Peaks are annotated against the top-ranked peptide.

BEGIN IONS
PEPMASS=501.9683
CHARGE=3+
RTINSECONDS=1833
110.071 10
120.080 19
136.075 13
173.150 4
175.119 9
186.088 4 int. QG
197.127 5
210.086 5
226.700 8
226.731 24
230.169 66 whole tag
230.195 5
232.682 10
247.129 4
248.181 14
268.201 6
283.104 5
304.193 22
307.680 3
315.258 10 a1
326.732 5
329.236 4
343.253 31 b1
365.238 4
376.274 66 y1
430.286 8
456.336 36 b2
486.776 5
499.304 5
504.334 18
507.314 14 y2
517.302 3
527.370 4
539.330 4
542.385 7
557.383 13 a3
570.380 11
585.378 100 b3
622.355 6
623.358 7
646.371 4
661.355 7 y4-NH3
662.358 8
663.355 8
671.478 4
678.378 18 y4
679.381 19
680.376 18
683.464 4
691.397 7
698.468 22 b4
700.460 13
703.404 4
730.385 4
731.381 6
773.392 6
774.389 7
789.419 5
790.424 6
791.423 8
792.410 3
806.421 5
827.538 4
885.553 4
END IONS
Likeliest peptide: (+229.16)-LLEIQGNMK(+229.16) (confident)
PTMs: a TMT 6/10/11-plex tag on the N-terminus and a TMT 6/10/11-plex tag on K9; Formula: C61[13C]8H120N14[15N]2O18S; Measured neutral mass: 1502.883 Da; Order taken from the database: G6-N7

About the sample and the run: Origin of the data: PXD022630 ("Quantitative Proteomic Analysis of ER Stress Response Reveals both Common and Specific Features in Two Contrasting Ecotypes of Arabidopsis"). Species sampled: Arabidopsis thaliana. The sample: material: whole seedlings. Digestion of the proteins employed trypsin. The instrument was Q Exactive, and the fragmentation method was HCD.